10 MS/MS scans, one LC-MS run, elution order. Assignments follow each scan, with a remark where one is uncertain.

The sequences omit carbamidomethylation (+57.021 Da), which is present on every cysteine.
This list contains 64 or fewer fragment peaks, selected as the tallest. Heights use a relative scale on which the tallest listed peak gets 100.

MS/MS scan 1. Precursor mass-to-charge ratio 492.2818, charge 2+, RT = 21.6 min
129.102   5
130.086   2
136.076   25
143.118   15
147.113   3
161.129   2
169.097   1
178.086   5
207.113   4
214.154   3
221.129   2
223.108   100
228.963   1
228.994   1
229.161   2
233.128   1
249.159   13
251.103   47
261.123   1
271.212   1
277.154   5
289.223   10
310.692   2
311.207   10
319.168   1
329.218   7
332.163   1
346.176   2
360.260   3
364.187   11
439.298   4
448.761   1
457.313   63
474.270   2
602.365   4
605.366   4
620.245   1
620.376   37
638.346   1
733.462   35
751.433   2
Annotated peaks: 223.11 [a_2], 457.31 [y_4], 251.10 [b_2], 620.38 [y_5], 733.46 [y_6], 136.08 [immonium Y], 249.16 [int. YL-CO], 364.19 [b_3], 289.22 [y_2], 311.21 [int. PAK[+14.0157]], 277.15 [int. YL], 129.10 [y_1-H2O], 360.26 [y_3], 214.15 [int. AK[+14.0157]], 147.11 [y_1], 229.16 [y_4++], 474.27 [int. YPAK[+14.0157]], 310.69 [y_5++], 130.09 [y_1-NH3], 346.18 [b_3-H2O], 169.10 [int. PA], 233.13 [int. YP-CO], 332.16 [int. YPA], 271.21 [y_2-H2O], 261.12 [int. YP], 448.76 [y_7++]
Suggested sequence: SYLYPAK[+14.0157]K [90%]
Calculated mass: 982.5488 Da | Intensity explained: 88%

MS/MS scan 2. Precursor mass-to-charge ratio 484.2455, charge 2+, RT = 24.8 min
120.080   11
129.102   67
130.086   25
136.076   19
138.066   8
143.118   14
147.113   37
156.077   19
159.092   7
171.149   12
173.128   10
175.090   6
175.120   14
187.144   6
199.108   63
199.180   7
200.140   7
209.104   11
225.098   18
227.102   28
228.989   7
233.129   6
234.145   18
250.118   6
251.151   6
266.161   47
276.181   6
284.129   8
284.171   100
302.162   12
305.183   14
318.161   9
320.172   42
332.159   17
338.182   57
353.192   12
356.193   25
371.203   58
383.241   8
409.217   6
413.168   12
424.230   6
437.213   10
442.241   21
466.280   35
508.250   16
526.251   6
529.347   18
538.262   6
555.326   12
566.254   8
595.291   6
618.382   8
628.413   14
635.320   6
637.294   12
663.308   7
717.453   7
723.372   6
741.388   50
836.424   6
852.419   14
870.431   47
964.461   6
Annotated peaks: 129.10 [y_1-H2O], 199.11 [a_2], 371.20 [y_7++], 741.39 [y_7], 870.43 [y_8], 147.11 [y_1], 227.10 [b_2], 130.09 [y_1-NH3], 442.24 [y_4], 234.15 [y_2], 332.16 [b_6++], 305.18 [y_3], 852.42 [y_8-H2O], 413.17 [b_4], 555.33 [y_5], 437.21 [int. GEIH], 284.13 [b_3], 663.31 [b_6], 635.32 [a_6], 723.37 [y_7-H2O], 526.25 [b_5], 409.22 [int. IHAS], 424.23 [y_4-H2O]
Suggested sequence: PEGEIHASK [99%]
Calculated mass: 966.4771 Da | Intensity explained: 45% | Peptide ends: one end was not made by the enzyme

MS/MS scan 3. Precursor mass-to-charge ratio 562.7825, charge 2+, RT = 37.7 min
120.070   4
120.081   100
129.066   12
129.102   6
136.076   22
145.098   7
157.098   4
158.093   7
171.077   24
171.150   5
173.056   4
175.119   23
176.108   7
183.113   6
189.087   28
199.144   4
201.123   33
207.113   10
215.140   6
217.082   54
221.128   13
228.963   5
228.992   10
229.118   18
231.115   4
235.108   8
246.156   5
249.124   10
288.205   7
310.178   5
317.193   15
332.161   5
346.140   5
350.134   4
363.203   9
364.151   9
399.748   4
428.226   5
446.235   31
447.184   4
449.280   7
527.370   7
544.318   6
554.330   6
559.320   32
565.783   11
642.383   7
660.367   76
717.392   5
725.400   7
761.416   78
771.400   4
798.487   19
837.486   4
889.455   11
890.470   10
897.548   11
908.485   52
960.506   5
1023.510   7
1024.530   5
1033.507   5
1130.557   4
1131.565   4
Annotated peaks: nothing assigned
Suggested sequence: no reliable match

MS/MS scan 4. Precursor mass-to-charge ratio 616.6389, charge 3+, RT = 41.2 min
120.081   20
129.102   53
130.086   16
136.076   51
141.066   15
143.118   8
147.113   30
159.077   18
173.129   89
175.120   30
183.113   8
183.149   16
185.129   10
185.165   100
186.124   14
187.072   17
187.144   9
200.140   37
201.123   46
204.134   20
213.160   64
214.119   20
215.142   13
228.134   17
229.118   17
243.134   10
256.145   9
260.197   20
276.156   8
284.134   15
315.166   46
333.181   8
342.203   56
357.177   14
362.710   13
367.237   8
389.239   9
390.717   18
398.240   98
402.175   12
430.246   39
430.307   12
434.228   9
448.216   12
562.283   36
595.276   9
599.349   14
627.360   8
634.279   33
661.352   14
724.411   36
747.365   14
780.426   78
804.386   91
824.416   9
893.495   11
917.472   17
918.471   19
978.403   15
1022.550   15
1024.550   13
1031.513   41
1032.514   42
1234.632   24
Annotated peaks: nothing assigned
Suggested sequence: unidentified

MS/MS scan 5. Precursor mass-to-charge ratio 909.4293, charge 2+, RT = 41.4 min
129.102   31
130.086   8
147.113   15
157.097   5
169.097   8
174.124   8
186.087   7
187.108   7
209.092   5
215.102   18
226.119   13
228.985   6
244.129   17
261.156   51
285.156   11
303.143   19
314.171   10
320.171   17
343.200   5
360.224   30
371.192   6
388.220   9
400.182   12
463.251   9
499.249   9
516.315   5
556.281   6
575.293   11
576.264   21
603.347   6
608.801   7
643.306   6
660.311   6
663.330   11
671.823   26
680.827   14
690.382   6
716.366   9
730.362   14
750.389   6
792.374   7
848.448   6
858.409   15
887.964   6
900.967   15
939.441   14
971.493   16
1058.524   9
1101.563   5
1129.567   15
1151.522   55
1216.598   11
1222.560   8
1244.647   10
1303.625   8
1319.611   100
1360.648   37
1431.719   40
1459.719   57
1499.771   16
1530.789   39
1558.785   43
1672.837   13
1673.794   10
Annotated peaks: nothing assigned
Suggested sequence: unknown

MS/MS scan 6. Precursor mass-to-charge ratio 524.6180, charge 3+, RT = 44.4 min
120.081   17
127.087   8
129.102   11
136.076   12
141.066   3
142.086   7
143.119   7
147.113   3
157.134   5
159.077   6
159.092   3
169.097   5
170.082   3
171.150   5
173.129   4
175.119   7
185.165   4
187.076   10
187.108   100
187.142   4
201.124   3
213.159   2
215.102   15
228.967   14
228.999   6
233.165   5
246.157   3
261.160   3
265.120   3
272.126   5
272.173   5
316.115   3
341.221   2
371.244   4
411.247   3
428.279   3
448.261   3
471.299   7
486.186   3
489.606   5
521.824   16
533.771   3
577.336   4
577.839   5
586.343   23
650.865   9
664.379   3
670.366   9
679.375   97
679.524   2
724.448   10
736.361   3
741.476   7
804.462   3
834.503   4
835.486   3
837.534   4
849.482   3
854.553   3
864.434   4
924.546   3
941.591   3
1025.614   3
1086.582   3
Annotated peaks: 187.11 [a_2], 679.38 [y_12++], 586.34 [y_10++], 521.82 [y_9++], 215.10 [b_2], 724.45 [y_6-NH3], 650.87 [y_11++], 670.37 [y_12-H2O++], 741.48 [y_6], 175.12 [y_1], 471.30 [y_8++], 272.17 [y_2], 272.13 [b_3], 577.84 [y_10-NH3++], 173.13 [int. SI-CO], 577.34 [y_10-H2O++], 185.17 [int. LV-CO], 371.24 [y_6++], 837.53 [y_7-NH3], 941.59 [y_8], 201.12 [int. SI], 1025.61 [y_9-NH3], 316.12 [int. GEE], 854.55 [y_7], 213.16 [int. LV]
Suggested sequence: DVGEETSISLVR[+14.0157]PR [40%]

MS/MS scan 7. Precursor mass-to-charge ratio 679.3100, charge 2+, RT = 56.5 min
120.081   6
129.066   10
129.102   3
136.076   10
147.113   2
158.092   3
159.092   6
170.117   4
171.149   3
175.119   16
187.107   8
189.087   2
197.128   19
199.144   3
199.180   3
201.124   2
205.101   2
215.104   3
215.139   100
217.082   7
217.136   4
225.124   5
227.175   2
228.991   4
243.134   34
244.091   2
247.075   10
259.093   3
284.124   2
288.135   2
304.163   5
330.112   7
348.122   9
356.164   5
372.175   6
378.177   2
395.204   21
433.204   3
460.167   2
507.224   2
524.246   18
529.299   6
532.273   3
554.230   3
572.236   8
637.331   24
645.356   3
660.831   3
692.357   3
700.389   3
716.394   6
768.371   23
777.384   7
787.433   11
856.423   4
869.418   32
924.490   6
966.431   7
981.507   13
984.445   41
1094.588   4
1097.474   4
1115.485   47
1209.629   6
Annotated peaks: 215.14 [a_2], 1115.49 [y_9], 984.45 [y_8], 243.13 [b_2], 869.42 [y_7], 637.33 [y_5], 768.37 [y_6], 395.20 [y_3], 524.25 [y_4], 175.12 [y_1], 247.08 [int. MD], 136.08 [immonium Y], 348.12 [int. MDT], 572.24 [b_5-H2O], 217.08 [int. DT], 330.11 [int. MDT-H2O], 966.43 [y_8-H2O], 225.12 [b_2-H2O], 356.16 [b_3-H2O], 1097.47 [y_9-H2O], 158.09 [y_1-NH3], 378.18 [y_3-NH3], 189.09 [int. DT-CO], 507.22 [y_4-NH3]
Suggested sequence: EIMDTMLQ[+0.9840]GYR [99%]
Calculated mass: 1356.6054 Da | Intensity explained: 69%

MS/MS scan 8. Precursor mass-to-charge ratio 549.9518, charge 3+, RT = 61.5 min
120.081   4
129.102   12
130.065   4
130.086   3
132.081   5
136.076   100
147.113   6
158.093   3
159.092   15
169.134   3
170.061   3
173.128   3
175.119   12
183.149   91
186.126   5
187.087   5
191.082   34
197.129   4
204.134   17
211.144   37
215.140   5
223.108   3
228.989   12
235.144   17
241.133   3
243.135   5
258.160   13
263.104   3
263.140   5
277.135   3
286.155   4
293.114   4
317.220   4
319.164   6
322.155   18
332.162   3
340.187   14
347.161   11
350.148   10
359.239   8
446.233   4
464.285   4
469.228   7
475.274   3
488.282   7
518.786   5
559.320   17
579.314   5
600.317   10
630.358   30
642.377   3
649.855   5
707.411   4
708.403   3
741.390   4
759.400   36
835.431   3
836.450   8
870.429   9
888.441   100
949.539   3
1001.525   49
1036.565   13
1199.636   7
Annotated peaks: nothing assigned
Suggested sequence: unknown

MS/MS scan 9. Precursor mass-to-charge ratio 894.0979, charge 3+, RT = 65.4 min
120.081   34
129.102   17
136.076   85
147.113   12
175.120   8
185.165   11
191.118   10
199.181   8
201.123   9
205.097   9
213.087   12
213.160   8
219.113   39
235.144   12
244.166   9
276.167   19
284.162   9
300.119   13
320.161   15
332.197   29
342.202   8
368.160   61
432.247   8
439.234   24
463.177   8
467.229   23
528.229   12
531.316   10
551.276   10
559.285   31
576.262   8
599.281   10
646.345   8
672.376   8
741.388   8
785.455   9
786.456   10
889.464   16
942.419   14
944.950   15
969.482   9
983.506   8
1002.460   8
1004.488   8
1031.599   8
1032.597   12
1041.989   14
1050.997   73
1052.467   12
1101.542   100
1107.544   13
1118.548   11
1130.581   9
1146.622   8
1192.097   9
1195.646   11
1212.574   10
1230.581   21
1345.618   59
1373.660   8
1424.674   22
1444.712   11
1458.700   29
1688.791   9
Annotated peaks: nothing assigned
Suggested sequence: unassigned

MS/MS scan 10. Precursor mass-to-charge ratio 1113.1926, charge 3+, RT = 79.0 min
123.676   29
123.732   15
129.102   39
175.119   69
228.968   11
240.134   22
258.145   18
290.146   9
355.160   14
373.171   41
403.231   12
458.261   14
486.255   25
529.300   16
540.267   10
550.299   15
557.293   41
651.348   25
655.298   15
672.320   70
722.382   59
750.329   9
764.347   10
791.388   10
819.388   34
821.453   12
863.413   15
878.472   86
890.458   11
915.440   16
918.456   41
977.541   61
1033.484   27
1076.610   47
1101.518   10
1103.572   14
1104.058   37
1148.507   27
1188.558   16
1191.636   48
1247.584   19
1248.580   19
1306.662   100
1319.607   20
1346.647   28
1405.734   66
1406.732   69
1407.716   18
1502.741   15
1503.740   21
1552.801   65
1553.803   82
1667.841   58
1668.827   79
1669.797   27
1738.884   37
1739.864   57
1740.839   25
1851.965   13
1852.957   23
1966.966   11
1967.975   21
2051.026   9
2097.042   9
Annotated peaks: 129.10 [y_1-H2O], 915.44 [y_7], 1188.56 [y_9], 655.30 [y_5], 863.41 [b_8], 540.27 [y_4], 1101.52 [y_8], 764.35 [b_7]
Suggested sequence: YIGSDIDVPAPDVNTDSQIM[+15.9949]SWFLDEYTK isolated at M+2 [50%]; or YIGSDIDVP[+15.9949]APDVNTDSQIMSWFLDEYTK isolated at M+2 [20%]; or YIGSDIDVPAP[+15.9949]DVNTDSQIMSWFLDEYTK isolated at M+2 [20%]

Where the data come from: Recorded for this sample: organism: Metallosphaera javensis; material: whole cells; treatment: none (host monoculture). The digest was prepared with trypsin. Spectra were acquired by HCD fragmentation; the instrument was Orbitrap Exploris 480.